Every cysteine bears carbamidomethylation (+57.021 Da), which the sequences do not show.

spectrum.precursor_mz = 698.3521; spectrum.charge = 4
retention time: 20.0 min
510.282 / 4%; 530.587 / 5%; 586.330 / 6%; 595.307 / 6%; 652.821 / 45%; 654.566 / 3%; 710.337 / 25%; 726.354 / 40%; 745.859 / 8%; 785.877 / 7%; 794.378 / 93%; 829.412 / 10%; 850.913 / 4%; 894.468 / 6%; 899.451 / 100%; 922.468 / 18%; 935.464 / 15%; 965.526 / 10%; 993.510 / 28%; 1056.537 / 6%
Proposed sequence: NRPAASEPVAPLPAN(+0.98)DRVGYGGPPSGSR - highly likely
PTMs: deamidation on N15
Calculated mass: 2789.3845 Da
Error: -1.9 ppm
Identified fragments: 595.307 (y(12)^2), 652.821 (y(13)^2), 710.337 (y(14)^2), 745.859 (y(15)^2), 794.378 (y(16)^2), 850.913 (y(17)^2), 899.451 (y(18)^2), 510.282 (b(5)), 726.354 (b(7)), 922.468 (b(9)), 993.510 (b(10)), 785.877 (y(16)-NH3^2)

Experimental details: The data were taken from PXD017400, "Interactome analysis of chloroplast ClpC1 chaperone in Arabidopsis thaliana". The sample derives from Arabidopsis thaliana. Experimental condition: material: rosette leaf, StrepTactin affinity eluate. Protein digestion was performed with trypsin. Instrument for these spectra: Q Exactive.